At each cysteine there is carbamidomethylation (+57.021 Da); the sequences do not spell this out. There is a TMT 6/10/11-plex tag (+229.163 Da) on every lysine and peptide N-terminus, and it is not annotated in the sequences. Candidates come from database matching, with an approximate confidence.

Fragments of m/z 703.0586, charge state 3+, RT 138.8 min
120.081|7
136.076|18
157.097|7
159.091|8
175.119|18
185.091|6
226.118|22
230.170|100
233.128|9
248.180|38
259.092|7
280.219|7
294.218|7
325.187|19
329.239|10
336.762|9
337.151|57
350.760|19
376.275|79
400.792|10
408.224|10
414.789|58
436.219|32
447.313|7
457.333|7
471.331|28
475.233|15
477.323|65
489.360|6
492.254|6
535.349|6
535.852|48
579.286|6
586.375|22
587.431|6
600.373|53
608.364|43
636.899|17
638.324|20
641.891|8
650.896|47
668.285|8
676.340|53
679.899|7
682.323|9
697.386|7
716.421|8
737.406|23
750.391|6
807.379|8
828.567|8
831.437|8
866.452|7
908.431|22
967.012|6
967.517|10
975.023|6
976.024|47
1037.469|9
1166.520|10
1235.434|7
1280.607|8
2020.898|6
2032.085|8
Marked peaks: 136.076 Imm-Y | 175.119 y1 | 230.170 cleaved tag | 294.218 b1++ | 350.760 b2++ | 414.789 b3++ | 471.331 b4++ | 475.233 y4-NH3 | 492.254 y4 | 535.852 b5++ | 579.286 y5 | 587.431 b1 | 600.373 b6++ | 641.891 b7-H2O++ | 650.896 b7++ | 676.340 y6 | 697.386 precursor-NH3+++ | 716.421 b8++ | 807.379 y7 | 828.567 b3 | 908.431 y8 | 1037.469 y9 | 1166.520 y10
Best hit: KLQLEETMPSPYGR (near certain)
Modified residues: only the fixed ones
Mass error: -0.4 ppm
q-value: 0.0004
From protein: DNA topoisomerase 2-beta (TOP2B, Q02880)
Protein positions: 1227-1240
Taxon: Homo sapiens

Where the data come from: Derived from Homo sapiens. Sample conditions: material: lung tissue; clinical group: never-smoker lung adenocarcinoma without EGFR or ALK alteration; extract: tryptic peptides, high-pH reversed-phase fraction, global proteome; fraction: 11. Digested with trypsin. Setup: Q Exactive, HCD.